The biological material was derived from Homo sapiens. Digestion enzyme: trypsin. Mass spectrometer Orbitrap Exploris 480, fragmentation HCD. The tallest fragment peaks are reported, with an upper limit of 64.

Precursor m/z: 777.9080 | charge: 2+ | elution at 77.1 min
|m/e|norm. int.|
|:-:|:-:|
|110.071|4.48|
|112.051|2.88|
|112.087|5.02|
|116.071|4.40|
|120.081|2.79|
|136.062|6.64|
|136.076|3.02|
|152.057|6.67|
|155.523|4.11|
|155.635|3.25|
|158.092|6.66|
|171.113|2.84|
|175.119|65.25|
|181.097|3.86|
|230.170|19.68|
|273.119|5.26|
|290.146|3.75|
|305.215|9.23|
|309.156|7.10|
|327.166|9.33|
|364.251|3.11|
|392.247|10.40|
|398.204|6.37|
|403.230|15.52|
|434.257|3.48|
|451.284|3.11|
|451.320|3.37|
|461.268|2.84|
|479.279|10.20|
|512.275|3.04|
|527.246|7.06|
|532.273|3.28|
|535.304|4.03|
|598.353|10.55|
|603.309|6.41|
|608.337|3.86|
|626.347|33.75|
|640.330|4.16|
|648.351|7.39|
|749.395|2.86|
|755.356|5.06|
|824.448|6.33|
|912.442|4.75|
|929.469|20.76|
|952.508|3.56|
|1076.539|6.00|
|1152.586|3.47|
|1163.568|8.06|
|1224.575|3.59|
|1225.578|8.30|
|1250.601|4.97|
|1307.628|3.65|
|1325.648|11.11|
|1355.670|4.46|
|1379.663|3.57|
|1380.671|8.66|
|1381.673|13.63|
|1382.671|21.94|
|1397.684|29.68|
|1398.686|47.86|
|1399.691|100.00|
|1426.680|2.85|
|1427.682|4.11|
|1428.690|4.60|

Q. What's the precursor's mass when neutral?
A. 1553.801 Da, obtained as 2 × (m/z − 1.00728).

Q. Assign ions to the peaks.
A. 175.119 [y1] | 290.146 [y2] | 403.230 [y3] | 532.273 [y4] | 603.309 [y5] | 929.469 [y8] | 1076.539 [y9] | 1163.568 [y10] | 392.247 [b1] | 479.279 [b2] | 626.347 [b3] | 824.448 [b5] | 952.508 [b6] | 1152.586 [b8] | 158.092 [y1-NH3] | 273.119 [y2-NH3] | 912.442 [y8-NH3] | 461.268 [b2-H2O] | 608.337 [b3-H2O] | 364.251 [a1] | 451.284 [a2] | 598.353 [a3] | 309.156 [int PTQ-H2O] | 327.166 [int PTQ] | 398.204 [int PTQA] | 527.246 [int PTQAE] | 640.330 [int PTQAEL] | 112.087 [immonium R-NH3] | 120.081 [immonium F] | 305.215 [intact tag]

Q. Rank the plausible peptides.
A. (tmtpro)-SSFPTQAELDR, probability 0.99

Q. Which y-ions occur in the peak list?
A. y1, y2, y3, y4, y5, y8, y9 and y10.